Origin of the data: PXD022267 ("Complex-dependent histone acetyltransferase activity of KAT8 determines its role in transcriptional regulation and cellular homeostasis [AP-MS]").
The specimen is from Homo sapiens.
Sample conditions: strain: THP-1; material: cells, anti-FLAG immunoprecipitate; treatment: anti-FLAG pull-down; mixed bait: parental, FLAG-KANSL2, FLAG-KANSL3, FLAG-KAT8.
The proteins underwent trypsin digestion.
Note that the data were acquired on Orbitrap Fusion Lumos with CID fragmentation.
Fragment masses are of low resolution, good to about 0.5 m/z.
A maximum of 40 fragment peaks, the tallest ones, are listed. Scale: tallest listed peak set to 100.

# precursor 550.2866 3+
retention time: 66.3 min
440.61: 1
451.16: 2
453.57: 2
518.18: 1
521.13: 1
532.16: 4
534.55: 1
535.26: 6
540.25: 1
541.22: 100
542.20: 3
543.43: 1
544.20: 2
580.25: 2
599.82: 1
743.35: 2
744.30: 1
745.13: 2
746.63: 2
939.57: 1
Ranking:
* [+304.2071]-DDFSHYEK[+304.2071] (prob. 90%)
PTMs: a TMTpro tag on the N-terminus and a TMTpro tag on K8 | Elemental formula: C62[13C]14H111N13[15N]4O23 | Calculated mass: 1647.8390 Da | Error: -0.6 ppm | Share of listed intensity explained: 3% | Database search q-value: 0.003 | From protein: YTH domain-containing family protein 2 (YTHDF2, Q9Y5A9) | Protein positions: 555-562 | Organism: Homo sapiens | Precursor neutral mass: 1647.838 Da | Cleavage: one end was not made by the enzyme | Order taken from the database: D1-Y6
Labelled peaks:
* 451.16 = y1
* 580.25 = y2